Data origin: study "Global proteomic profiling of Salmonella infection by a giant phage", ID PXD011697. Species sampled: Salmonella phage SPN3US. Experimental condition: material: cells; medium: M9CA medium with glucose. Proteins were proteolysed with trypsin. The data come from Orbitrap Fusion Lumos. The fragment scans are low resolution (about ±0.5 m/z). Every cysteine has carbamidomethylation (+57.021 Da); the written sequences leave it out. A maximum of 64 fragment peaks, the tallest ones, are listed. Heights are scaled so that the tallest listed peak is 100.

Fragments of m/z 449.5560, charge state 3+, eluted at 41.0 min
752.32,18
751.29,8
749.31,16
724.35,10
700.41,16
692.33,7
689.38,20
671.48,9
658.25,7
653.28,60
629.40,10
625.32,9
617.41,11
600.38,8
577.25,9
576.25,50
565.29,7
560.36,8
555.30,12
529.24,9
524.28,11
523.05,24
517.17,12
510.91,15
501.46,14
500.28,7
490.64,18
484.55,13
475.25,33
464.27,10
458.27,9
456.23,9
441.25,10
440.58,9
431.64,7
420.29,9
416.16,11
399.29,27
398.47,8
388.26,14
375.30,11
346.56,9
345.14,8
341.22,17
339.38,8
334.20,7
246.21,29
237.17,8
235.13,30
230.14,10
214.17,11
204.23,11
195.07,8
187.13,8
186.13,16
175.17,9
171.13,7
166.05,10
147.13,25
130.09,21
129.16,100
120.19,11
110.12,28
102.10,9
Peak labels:
| m/z | ion |
|---|---|
| 175.17 | y1 +R |
| 388.26 | y3 +NV |
| 475.25 | y4 +S |
| 576.25 | y5 +T |
| 689.38 | y6 +L |
| 345.14 | y6^2 |
| 617.41 | y11^2 |
| 529.24 | b5 |
| 658.25 | b6 +E |
| 458.27 | b4 or y4-NH3 |
| 577.25 | y5 13C |
Ranking:
#1 IDDNAELTSNVR (confidence 0.99)
Mass error: -0.9 ppm
Explained intensity: 18%
Species: Salmonella phage
Observed mass: 1345.646 Da
Order taken from the database: D2-A5, N10-V11